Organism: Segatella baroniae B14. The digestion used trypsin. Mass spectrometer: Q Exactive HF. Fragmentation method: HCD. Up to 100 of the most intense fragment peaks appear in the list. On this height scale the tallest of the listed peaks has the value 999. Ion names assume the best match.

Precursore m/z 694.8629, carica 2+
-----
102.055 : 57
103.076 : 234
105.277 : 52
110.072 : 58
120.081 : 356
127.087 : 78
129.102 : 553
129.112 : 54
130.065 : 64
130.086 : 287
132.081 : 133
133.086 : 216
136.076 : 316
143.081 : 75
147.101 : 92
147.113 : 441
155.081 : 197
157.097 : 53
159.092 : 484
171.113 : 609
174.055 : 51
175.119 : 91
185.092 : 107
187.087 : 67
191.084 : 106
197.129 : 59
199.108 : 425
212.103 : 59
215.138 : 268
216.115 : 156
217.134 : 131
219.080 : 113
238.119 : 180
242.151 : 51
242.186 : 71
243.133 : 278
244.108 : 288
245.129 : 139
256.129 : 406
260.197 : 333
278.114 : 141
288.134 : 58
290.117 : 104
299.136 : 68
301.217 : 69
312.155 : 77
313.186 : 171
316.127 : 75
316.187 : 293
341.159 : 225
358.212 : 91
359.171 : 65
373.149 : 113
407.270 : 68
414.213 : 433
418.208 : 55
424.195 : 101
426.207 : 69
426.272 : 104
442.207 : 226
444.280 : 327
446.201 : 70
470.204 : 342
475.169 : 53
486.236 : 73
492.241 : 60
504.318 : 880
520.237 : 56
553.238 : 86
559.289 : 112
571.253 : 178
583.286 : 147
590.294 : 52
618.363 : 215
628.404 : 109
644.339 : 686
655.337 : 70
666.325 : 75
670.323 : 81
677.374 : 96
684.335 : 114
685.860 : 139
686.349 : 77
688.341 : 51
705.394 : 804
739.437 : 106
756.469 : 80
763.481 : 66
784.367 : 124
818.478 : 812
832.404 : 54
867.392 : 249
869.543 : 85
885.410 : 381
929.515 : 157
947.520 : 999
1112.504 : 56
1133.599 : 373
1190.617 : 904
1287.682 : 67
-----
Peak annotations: y1 +K = 147.113, y2 +L = 260.197, y3 +F = 407.270, y4 +P = 504.318, y5 +N = 618.363, y6 +S = 705.394, y7 +I = 818.478, y8 +E = 947.520, y9 +W = 1133.599, y10 +G = 1190.617, y11 +P = 1287.682, y11(2+) = 644.339, b2 +TP = 199.108, b3 +G = 256.129, b4 +W = 442.207, b5 +E = 571.253, b6 +I = 684.335, b8 +SN = 885.410, y1-H2O = 129.102, y1-NH3 = 130.086, y2-H2O = 242.186, y8-H2O = 929.515, b3-H2O = 238.119, b4-H2O = 424.195, b5-H2O = 553.238, b6-H2O = 666.325, b8-H2O = 867.392, b10-NH3 = 1112.504, a2 = 171.113, a4 = 414.213, precursor-H2O(2+) = 685.860, precursor-NH3(2+) = 686.349, internal-PG-CO = 127.087, internal-PG = 155.081, internal-NP = 212.103, internal-EI-CO = 215.138, internal-GW-CO = 216.115, internal-PF-CO = 217.134, internal-EI = 243.133, internal-GW = 244.108, internal-PF = 245.129, internal-WE-CO = 288.134, internal-SNP = 299.136, internal-WE = 316.127, internal-PGW = 341.159, internal-PFL = 358.212, internal-NPF = 359.171, internal-GWE = 373.149, internal-SNPF = 446.201, internal-PGWE = 470.204, internal-GWEI = 486.236, internal-PGWEI = 583.286, internal-PGWEIS = 670.323, imm. E = 102.055, imm. F = 120.081, imm. W = 159.092
Candidates:
#1 TPGWEISNPFLK, near certain
Calculated monoisotopic mass: 1387.7136 Da
Matched intensity: 77%
Protein match: Aldose 1-epimerase (PBR_2553, D8DYQ8)
Protein positions: 369-380
Organism: Segatella baroniae
Measured neutral mass: 1387.711 Da
Residues the ladder does not order: none